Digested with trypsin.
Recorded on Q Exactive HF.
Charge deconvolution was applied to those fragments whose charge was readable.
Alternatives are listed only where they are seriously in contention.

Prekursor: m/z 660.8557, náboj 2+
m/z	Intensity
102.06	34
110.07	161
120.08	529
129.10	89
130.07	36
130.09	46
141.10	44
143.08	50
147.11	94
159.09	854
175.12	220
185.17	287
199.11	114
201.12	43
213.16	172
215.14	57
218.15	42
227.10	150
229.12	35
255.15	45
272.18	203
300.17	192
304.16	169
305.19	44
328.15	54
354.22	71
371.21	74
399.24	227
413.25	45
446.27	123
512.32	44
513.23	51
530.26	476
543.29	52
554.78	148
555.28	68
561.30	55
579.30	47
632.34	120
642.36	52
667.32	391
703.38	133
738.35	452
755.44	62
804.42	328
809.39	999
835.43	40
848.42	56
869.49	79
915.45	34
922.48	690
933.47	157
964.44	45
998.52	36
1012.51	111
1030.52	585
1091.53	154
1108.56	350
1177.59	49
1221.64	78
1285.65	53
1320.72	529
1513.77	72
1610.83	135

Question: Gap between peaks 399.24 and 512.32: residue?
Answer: Observed 113.08, residue mass 113.08, matched to leucine or isoleucine (L/I).

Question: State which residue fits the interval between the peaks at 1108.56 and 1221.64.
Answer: The gap comes to 113.08. The residue that fits is leucine or isoleucine (L/I), residue mass 113.08.

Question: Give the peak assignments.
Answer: 102.06 immonium E | 110.07 immonium H | 143.08 internal AA | 159.09 immonium W | 175.12 y1 | 185.17 a2 | 199.11 internal PE-CO | 213.16 b2 | 227.10 internal PE | 272.18 internal LW-CO | 300.17 internal LW | 304.16 y2 | 371.21 internal WLA | 399.24 b3 | 413.25 internal LWL | 512.32 b4 | 513.23 y4-NH3 | 530.26 y4 | 554.78 y9^2+ | 667.32 y5 | 738.35 y6 | 809.39 y7 | 922.48 y8 | 1091.53 y9-NH3 | 1108.56 y9 | 1221.64 y10

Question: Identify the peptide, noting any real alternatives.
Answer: VLWLAAHPEER
Match confidence: 0.99
Other contenders: none

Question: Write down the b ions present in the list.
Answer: b2, b3 and b4.

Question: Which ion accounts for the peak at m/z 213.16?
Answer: At m/z 213.16: b2, corresponding to the first 2 residues (VL), charge 1+.

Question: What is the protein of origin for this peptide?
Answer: Glutathione-regulated potassium-efflux system ancillary protein KefF (kefF, A0ABY3Z1J0), residues 3 to 13.

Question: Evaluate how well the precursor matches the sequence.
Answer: Theoretical m/z 660.8566; mass error -1.3 ppm.